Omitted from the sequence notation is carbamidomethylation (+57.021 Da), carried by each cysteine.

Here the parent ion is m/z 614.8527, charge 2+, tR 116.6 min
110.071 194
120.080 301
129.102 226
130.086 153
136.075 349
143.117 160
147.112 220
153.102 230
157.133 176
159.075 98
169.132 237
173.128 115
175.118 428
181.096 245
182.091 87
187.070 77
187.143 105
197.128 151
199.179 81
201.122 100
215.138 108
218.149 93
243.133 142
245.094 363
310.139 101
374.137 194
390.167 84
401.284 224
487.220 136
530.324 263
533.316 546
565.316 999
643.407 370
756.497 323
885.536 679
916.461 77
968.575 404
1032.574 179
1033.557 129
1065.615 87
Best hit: VPM(+15.99)ELIELIR
Posterior probability: 99%
Not ruled out: none in contention
PTMs: oxidation on M3 | Error: +0.9 ppm | Intensity explained: 63% | Observed mass: 1227.691 Da
Assignments:
175.118,y1
401.284,y3
530.324,y4
643.407,y5
756.497,y6
885.536,y7
1032.574,y8
565.316,y9++
197.128,b2
968.575,y8-CH4SO
533.316,y9-CH4SO++
169.132,a2
215.138,int EL-CO
243.133,int EL
245.094,int PM(+15.99)
374.137,int PM(+15.99)E
390.167,int M(+15.99)EL
487.220,int PM(+15.99)EL

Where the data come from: Enzyme used for proteolysis: trypsin. Note that the data were acquired on Q Exactive with HCD fragmentation.